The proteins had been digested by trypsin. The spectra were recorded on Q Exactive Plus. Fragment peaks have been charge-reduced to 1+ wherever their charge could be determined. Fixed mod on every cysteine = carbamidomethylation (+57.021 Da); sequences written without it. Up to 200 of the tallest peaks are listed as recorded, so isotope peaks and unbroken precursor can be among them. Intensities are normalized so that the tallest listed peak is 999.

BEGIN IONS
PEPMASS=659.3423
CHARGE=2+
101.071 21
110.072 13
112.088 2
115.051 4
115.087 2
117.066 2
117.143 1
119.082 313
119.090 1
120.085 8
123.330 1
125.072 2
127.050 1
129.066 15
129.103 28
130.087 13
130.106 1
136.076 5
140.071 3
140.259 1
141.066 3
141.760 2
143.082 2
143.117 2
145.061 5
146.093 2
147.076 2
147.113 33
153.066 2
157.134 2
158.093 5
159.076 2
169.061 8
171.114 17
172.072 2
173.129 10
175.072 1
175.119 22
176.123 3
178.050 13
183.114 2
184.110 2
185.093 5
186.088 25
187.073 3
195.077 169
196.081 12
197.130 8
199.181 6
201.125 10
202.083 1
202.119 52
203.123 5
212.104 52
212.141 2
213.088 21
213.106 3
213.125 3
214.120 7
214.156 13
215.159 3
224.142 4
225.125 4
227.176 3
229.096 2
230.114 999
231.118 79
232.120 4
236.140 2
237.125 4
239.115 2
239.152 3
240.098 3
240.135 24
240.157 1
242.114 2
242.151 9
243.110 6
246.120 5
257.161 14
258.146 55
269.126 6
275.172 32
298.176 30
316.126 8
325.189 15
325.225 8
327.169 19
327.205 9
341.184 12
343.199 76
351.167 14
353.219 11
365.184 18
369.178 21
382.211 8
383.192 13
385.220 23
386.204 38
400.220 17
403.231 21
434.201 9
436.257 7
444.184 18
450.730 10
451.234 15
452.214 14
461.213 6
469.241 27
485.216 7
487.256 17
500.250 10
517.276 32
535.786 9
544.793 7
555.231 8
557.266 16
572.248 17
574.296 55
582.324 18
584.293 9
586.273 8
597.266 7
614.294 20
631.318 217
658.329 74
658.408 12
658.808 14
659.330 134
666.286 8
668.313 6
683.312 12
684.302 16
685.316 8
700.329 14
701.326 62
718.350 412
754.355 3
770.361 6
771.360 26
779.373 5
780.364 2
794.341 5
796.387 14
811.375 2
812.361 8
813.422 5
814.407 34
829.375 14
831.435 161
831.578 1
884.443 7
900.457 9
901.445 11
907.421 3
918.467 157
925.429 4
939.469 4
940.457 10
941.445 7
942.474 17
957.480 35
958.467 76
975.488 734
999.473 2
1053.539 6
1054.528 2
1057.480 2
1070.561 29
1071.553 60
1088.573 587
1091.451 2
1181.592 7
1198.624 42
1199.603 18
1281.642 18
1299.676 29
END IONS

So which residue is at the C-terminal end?
It is lysine (K).

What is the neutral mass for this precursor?
Applying (m/z − 1.00728) × 2 yields 1316.670 Da.

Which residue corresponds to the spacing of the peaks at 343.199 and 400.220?
A residue mass of 57.021, that of glycine (G), matches the observed gap of 57.021.

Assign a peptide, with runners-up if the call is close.
TQIGSLSGGNQQK
Match probability: 99%
Competing matches: none in contention

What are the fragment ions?
230.114 is b2 | 975.488 is y10 | 1088.573 is y11 | 718.350 is y7 | 631.318 is y6 | 831.435 is y8 | 918.467 is y9 | 231.118 is b2 iso1 | 958.467 is y10-NH3 | 343.199 is b3 | 701.326 is y7-NH3 | 1071.553 is y11-NH3 | 258.146 is y2-NH3 | 574.296 is y5 | 212.104 is b2-H2O | 202.119 is a2 | 1198.624 is y12-H2O | 386.204 is y3-NH3 | 957.480 is y10-H2O | 814.407 is y8-NH3 | 147.113 is y1 | 517.276 is y4 | 275.172 is y2 | 1070.561 is y11-H2O | 129.103 is y1-H2O | 469.241 is b5-H2O | 385.220 is y3-H2O | 403.231 is y3 | 101.071 is Q immonium | 213.088 is b2-NH3 | 614.294 is y6-NH3 | 1199.603 is y12-NH3 | 582.324 is b6-H2O | 400.220 is b4 | 487.256 is b5 | 171.114 is IG internal | 557.266 is y5-NH3 | 325.189 is b3-H2O | 351.167 is y7-NH3^2+ | 257.161 is y2-H2O | 130.087 is y1-NH3 | 214.156 is QI-CO internal | 383.192 is b4-NH3 | 901.445 is y9-NH3 | 500.250 is y4-NH3 | 450.730 is y9-H2O^2+ | 201.125 is SL internal | 173.129 is SL-CO internal | 242.151 is QI internal | 900.457 is y9-H2O | 535.786 is y11-H2O^2+ | 382.211 is b4-H2O | 316.126 is SGGN internal | 544.793 is y11^2+ | 243.110 is NQ internal | 145.061 is GS internal | 813.422 is y8-H2O | 203.123 is a2 iso1 | 115.051 is GG internal | 232.120 is b2 iso2 | 213.106 is b2-H2O iso1 | 215.159 is QI-CO internal iso1 | 172.072 is GN internal | 183.114 is SL-H2O internal | 143.117 is IG-CO internal | 117.066 is GS-CO internal | 130.106 is y1-H2O iso1 | 202.083 is SGG internal | 127.050 is GS-H2O internal

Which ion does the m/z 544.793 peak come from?
m/z 544.793 is due to y11^2+, that is, the last 11 residues (IGSLSGGNQQK), charge 2+.

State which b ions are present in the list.
b2, b3, b4 and b5.